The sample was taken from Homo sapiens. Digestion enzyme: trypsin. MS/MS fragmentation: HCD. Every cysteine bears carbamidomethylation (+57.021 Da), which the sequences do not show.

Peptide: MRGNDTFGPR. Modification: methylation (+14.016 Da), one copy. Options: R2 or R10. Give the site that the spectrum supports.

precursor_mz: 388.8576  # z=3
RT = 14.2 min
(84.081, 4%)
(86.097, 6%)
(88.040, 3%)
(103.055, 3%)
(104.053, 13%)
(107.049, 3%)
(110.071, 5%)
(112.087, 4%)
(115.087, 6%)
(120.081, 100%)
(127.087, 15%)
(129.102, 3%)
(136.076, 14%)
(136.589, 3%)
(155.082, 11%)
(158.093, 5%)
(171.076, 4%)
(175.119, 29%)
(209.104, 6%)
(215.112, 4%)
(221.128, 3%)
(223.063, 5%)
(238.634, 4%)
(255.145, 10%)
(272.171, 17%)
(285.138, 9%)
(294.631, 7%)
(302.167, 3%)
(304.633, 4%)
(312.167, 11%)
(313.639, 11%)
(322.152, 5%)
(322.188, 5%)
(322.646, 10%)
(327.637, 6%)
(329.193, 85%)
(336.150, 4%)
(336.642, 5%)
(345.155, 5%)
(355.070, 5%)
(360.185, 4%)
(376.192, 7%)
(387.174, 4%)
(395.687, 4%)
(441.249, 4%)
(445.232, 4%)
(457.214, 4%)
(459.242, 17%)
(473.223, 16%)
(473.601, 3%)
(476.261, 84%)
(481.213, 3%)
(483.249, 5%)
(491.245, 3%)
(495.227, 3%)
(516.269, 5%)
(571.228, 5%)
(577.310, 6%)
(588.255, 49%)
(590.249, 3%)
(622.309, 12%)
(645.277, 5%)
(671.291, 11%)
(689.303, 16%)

It sits on R2: MR(me)GNDTFGPR. Compatible with y3 at 329.193, y4 at 476.261 and b5 at 588.255: R2. Not compatible: R10.

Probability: 99%
What each peak is: 88.04 immonium D | 104.05 immonium M | 112.09 immonium R-NH3 | 120.08 immonium F | 127.09 internal GP-CO | 136.59 y2++ | 155.08 internal GP | 158.09 y1-NH3 | 175.12 y1 | 238.63 y4++ | 255.15 y2-NH3 | 272.17 y2 | 285.14 b2-NH3 | 294.63 b5++ | 302.17 b2 | 312.17 y3-NH3 | 329.19 y3 | 336.15 b6-H2O++ | 336.64 b6-NH3++ | 345.16 b6++ | 457.21 internal R(me)GND | 476.26 y4 | 571.23 b5-NH3 | 577.31 y5 | 588.26 b5 | 671.29 b6-H2O | 689.30 b6